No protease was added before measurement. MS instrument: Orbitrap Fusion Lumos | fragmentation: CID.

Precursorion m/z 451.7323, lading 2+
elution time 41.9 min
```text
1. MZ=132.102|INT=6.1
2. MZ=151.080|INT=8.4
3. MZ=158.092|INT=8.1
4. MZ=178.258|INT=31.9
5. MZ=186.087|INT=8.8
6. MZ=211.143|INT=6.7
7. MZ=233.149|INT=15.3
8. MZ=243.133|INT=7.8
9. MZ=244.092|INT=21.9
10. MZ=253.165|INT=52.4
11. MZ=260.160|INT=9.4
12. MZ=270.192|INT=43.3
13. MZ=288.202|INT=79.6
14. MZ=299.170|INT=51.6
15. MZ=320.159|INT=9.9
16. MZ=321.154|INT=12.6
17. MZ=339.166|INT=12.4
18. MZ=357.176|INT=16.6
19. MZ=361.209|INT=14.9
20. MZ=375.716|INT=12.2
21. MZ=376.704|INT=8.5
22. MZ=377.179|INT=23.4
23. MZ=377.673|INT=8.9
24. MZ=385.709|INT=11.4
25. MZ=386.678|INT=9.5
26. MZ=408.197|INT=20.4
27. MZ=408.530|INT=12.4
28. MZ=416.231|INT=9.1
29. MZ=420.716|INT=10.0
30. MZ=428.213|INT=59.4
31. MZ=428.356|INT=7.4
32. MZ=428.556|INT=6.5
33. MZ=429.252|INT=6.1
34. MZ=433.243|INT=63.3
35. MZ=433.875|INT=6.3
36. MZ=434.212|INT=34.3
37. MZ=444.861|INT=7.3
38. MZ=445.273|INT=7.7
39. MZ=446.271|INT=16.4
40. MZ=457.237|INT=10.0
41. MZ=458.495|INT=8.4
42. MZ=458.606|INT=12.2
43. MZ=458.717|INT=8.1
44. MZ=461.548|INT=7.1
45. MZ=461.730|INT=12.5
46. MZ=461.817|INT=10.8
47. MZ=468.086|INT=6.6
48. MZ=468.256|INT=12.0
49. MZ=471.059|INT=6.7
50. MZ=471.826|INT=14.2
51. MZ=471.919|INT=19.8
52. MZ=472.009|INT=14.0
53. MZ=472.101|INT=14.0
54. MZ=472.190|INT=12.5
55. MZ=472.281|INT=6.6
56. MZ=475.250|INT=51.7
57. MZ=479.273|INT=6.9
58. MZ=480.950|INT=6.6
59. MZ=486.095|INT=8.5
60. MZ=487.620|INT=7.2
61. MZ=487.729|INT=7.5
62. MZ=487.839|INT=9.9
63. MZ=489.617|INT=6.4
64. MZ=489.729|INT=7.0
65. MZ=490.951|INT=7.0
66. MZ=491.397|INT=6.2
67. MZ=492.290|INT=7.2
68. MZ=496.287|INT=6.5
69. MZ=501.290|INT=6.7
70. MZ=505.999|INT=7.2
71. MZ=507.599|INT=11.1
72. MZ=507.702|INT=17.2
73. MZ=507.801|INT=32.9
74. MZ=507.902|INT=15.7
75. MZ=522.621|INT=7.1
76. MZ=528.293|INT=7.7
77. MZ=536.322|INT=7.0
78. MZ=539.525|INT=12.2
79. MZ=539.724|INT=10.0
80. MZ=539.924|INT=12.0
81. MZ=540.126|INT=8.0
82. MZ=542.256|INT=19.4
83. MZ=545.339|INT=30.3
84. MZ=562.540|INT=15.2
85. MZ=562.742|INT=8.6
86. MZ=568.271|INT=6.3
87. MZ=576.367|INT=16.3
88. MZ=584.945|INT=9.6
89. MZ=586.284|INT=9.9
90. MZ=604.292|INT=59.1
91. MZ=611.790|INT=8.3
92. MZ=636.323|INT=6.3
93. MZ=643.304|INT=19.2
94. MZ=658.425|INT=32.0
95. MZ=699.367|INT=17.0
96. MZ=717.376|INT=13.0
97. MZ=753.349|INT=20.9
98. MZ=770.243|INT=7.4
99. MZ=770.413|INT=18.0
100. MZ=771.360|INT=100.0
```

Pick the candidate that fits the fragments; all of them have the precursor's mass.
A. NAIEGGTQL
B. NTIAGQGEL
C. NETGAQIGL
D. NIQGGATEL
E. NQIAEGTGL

A fits best. Ion types: b and y; matched: 12 for A, 3 for B, 3 for C, 2 for D and 2 for E.

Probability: 99%
Fragment assignments: 132.102 [y1], 158.092 [a2], 186.087 [b2], 243.133 [y2-NH3], 244.092 [int(EGG)], 260.160 [y2], 299.170 [b3], 357.176 [int(IEGG)], 361.209 [y3], 428.213 [b4], 457.237 [y5-H2O], 475.250 [y5], 542.256 [b6], 586.284 [y6-H2O], 604.292 [y6], 643.304 [b7], 699.367 [y7-H2O], 717.376 [y7], 753.349 [b8-H2O], 771.360 [b8]